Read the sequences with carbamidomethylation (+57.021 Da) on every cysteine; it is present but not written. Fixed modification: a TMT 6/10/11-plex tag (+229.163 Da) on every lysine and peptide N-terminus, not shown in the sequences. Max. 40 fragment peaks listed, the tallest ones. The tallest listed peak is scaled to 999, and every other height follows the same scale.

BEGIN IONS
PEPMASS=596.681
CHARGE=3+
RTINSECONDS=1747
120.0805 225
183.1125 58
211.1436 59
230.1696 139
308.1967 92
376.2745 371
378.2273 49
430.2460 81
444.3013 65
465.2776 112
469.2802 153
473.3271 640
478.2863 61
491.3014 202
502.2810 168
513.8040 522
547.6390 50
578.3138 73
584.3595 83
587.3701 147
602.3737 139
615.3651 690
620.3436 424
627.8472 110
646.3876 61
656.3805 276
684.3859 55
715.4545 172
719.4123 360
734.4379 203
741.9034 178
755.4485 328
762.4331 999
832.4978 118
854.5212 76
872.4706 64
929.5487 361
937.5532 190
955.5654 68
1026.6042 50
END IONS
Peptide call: NTGLFPPLVEDK (prob. 0.99)
Modified residues: only the fixed ones; Molecular formula: C77[13C]8H136N16[15N]2O23; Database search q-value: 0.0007; Order not shown by the fragments: N1-G3
Annotated peaks:
- y1, 376.2745
- y2, 491.3014
- y3, 620.3436
- y4, 719.4123
- y5, 832.4978
- y6, 929.5487
- y6^2, 465.2776
- y7, 1026.6042
- y7^2, 513.8040
- b3, 502.2810
- b4, 615.3651
- b5, 762.4331
- a4, 587.3701
- a5, 734.4379
- int PL, 211.1436
- int PPL, 308.1967
- F immonium, 120.0805
- tag ion, 230.1696

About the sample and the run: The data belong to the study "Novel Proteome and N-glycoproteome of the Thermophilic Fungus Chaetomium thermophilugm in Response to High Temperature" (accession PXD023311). The specimen is from Thermochaetoides thermophila. The sample: strain: CGMCC 3.17990; material: mycelium; medium: CCM medium; time: 3 days growth; temperature: 30, 50 and 55 °C mixed in one TMT set; fraction: 5. Cleavage enzyme: trypsin. Mass spectrometer Q Exactive Plus, fragmentation HCD.